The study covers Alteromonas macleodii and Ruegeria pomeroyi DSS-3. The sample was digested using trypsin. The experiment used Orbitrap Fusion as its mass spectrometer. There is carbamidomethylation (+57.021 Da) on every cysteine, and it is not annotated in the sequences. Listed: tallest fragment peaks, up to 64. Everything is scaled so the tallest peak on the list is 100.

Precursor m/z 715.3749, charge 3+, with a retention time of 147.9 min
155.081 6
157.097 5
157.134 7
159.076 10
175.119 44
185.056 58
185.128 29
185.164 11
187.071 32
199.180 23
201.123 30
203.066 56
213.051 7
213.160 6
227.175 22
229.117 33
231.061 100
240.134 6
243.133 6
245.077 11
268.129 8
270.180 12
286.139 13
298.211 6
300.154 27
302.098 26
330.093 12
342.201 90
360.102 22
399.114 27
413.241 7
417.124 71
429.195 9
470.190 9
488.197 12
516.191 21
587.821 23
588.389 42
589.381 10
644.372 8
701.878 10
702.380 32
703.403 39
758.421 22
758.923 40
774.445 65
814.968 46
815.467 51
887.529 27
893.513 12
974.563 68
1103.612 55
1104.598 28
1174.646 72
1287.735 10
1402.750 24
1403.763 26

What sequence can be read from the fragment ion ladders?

A neutral mass of 2143.103 Da follows from the precursor at m/z 715.3749 with charge 3+.

y-ion series, C-terminus onward, starting at 19.018 (water plus a proton):
y1 175.119: +156.101 = R
y ion 588.389: +413.270 = a stretch of undetermined residues
y ion 703.403: +115.014 = D
y ion 774.445: +71.042 = A
y ion 887.529: +113.084 = L/I
y ion 974.563: +87.034 = S
y ion 1103.612: +129.049 = E
y ion 1174.646: +71.034 = A
y ion 1287.735: +113.089 = L/I
y ion 1402.750: +115.015 = D
From the final y ion to the whole peptide (MH+): 741.36 = a stretch of undetermined residues

Series: b; read from: N-terminus; start: a proton (1.007):
b2 231.061: +230.054 = tentatively D + D
b3 360.102: +129.041 = E
b4 417.124: +57.022 = G
b5 516.191: +99.067 = V

b 516.191 plus y 1402.750 differs from the neutral mass plus two protons by 226.18 = tentatively L/I + L/I

These steps get as far as (230.054 Da)EGV(226.18 Da)DLAESLAD(413.270 Da)R, leaving the gaps open. L stands for leucine or isoleucine, which have the same mass.

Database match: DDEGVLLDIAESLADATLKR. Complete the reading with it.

The gap of 230.054 is DD, calculated 230.054.
The gap of 226.18 is LL, calculated 226.168.
The gap of 413.270 is ATLK, calculated 413.264.
Whole peptide: calculated 2143.101 Da, measured 2143.103.

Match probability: 0.99
Fragment annotation: 175.119 (y1); 588.389 (y5); 703.403 (y6); 774.445 (y7); 887.529 (y8); 974.563 (y9); 1103.612 (y10); 1174.646 (y11); 587.821 (y11 2+); 1287.735 (y12); 644.372 (y12 2+); 1402.750 (y13); 701.878 (y13 2+); 758.421 (y14 2+); 814.968 (y15 2+); 231.061 (b2); 360.102 (b3); 417.124 (b4); 516.191 (b5); 213.051 (b2-H2O); 399.114 (b4-H2O); 203.066 (a2); 488.197 (a5); 157.097 (int(GV)); 157.134 (int(IA-CO)); 159.076 (int(EG-CO)); 185.128 (int(IA)); 185.164 (int(VL-CO)); 187.071 (int(EG)); 199.180 (int(LL-CO)); 201.123 (int(SL)); 213.160 (int(VL)); 227.175 (int(LL)); 229.117 (int(LD)); 245.077 (int(DE)); 268.129 (int(EGV-H2O)); 270.180 (int(GVL)); 286.139 (int(EGV)); 300.154 (int(DIA)); 302.098 (int(DEG)); 342.201 (int(LLD)); 413.241 (int(LDIA)); 429.195 (int(DIAE)); 758.923 (y14 2+ isotope); 815.467 (y15 2+ isotope); 1403.763 (y13 isotope)